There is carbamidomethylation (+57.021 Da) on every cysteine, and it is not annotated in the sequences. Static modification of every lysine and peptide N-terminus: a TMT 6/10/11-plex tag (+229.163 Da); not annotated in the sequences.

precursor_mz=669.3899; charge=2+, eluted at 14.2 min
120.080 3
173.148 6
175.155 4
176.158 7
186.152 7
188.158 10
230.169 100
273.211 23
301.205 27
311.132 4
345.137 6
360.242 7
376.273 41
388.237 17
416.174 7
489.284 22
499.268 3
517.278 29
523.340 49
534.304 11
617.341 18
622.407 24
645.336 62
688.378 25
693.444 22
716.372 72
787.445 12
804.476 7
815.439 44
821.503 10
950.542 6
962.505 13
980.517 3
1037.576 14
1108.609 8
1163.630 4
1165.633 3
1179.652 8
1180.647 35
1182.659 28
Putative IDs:
- ASEQAVFK - firm, 99%
Monoisotopic mass: 1336.7756 Da
Error: -7.8 ppm
Measured neutral mass: 1336.765 Da
Order taken from the database: none
Peak annotations:
- 230.169: cleaved tag
- 716.372: b5
- 645.336: b4
- 523.340: y2
- 815.439: b6
- 376.273: y1
- 517.278: b3
- 301.205: b1
- 688.378: a5
- 622.407: y3
- 273.211: a1
- 489.284: a3
- 693.444: y4
- 617.341: a4
- 388.237: b2
- 1037.576: y7
- 962.505: b7
- 787.445: a6
- 821.503: y5
- 360.242: a2
- 804.476: y5-NH3
- 416.174: int. SEQA
- 345.137: int. SEQ
- 950.542: y6
- 499.268: b3-H2O
- 120.080: imm. F

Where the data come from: The sample was digested using trypsin. Method used for fragmentation: HCD.